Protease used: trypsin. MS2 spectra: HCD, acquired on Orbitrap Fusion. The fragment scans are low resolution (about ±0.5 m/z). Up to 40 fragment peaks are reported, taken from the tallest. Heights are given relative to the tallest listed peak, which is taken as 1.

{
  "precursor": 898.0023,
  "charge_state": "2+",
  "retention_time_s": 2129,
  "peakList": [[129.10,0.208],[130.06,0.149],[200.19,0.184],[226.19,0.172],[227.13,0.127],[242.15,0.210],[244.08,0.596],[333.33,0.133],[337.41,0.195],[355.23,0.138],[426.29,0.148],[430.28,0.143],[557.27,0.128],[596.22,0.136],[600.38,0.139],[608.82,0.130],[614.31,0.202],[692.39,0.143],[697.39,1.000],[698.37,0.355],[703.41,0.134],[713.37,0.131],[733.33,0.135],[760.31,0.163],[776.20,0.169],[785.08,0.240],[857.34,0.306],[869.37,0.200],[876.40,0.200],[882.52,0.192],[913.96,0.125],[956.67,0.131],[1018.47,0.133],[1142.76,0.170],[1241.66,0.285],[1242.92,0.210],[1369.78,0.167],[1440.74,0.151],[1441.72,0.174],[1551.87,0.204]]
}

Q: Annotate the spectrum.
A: y2 (244.08); y8 (857.34); y12 (1241.66); y15²⁺ (785.08); y1-H2O (129.10); b15 (1551.87); y2-H2O (226.19); y13 (1369.78); y7 (760.31); y14 (1440.74); b4 (426.29); b7-H2O (692.39); y4 (430.28); b3 (355.23); b10-NH3 (1018.47); y9 (956.67)

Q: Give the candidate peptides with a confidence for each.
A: LLQAQGVEVPSKDSVPK - 99%

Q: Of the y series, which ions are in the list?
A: y2, y4, y7, y8, y9, y12, y13, y14 and y15.

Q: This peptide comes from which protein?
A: Eukaryotic translation initiation factor 5B (LOC108709719, A0A8J1MFI4), residues 409 to 425; number of other genes with the same peptide: 1.